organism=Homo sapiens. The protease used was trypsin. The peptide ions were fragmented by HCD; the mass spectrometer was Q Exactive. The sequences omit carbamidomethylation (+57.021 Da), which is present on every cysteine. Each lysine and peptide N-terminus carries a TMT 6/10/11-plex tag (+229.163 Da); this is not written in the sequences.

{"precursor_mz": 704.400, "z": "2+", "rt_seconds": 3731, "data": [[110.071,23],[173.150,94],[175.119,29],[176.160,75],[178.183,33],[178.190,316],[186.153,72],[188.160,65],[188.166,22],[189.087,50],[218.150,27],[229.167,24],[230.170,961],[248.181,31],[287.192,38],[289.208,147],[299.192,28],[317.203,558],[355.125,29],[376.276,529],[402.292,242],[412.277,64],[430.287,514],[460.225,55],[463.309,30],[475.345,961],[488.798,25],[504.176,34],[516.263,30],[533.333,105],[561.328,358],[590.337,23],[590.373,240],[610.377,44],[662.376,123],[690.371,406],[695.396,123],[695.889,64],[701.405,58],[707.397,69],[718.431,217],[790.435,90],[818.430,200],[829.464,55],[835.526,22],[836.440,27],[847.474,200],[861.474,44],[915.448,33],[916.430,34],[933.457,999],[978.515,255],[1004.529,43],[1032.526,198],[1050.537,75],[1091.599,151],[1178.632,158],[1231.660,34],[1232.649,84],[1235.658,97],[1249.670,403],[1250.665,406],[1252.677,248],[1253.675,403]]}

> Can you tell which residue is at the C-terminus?
K = lysine.

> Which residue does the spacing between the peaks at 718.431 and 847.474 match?
The separation is 129.043, consistent with glutamate (E) at residue mass 129.043.

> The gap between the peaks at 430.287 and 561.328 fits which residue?
Taking the difference yields 131.041, in agreement with methionine (M), residue mass 131.040.

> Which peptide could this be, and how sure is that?
SLMEQDVK (0.99)

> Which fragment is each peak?
376.28,y(1)
475.35,y(2)
590.37,y(3)
718.43,y(4)
847.47,y(5)
978.52,y(6)
1091.60,y(7)
317.20,b(1)
430.29,b(2)
561.33,b(3)
690.37,b(4)
818.43,b(5)
933.46,b(6)
1032.53,b(7)
701.41,y(4)-NH3
829.46,y(5)-H2O
412.28,b(2)-H2O
915.45,b(6)-H2O
916.43,b(6)-NH3
289.21,a(1)
402.29,a(2)
533.33,a(3)
662.38,a(4)
790.44,a(5)
1004.53,a(7)
695.40,precursor-H2O++
695.89,precursor-NH3++
504.18,int. MEQD
230.17,cleaved tag

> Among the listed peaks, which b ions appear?
b1, b2, b3, b4, b5, b6 and b7.